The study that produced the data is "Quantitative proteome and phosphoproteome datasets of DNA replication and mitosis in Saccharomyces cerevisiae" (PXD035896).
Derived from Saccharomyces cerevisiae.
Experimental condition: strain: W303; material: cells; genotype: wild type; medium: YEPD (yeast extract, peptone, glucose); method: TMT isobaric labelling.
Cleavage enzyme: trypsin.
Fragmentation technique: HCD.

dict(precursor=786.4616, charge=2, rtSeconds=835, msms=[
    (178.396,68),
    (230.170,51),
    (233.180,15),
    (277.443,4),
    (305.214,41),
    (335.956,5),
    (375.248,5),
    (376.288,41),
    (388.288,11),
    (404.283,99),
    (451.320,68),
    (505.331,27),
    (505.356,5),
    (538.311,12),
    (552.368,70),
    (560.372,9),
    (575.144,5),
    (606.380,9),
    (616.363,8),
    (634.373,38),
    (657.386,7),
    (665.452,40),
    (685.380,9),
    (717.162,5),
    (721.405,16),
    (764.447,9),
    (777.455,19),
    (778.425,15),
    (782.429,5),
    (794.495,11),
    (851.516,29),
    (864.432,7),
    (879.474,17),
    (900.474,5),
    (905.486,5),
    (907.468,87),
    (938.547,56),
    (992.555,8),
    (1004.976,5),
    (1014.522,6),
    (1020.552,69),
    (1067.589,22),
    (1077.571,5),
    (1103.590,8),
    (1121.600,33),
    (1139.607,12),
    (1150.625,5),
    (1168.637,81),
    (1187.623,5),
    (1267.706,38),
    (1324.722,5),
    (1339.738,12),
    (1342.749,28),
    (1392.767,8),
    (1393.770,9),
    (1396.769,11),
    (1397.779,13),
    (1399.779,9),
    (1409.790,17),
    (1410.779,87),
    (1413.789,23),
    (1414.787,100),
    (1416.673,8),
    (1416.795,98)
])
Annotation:
cleaved tag 305.214
a1 376.288
b1 404.283
y1 451.320
b2 505.331
y2 552.368
a3 606.380
b3-H2O 616.363
b3 634.373
y3 665.452
b4 721.405
p-H2O++ 777.455
b5 778.425
y4 794.495
y5 851.516
a6 879.474
b6 907.468
y6 938.547
a7 992.555
b7 1020.552
y7 1067.589
b8-H2O 1103.590
b8 1121.600
y8-H2O 1150.625
y8 1168.637
Suggested sequence: (tmtpro)-VTESGEITK(tmtpro) (99%)
Modifications: a TMTpro tag on the N-terminus and a TMTpro tag on K9; Calculated monoisotopic mass: 1570.9063 Da; Cleavages seen: 8 of 8; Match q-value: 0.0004; Species: Saccharomyces cerevisiae; Neutral mass: 1570.909 Da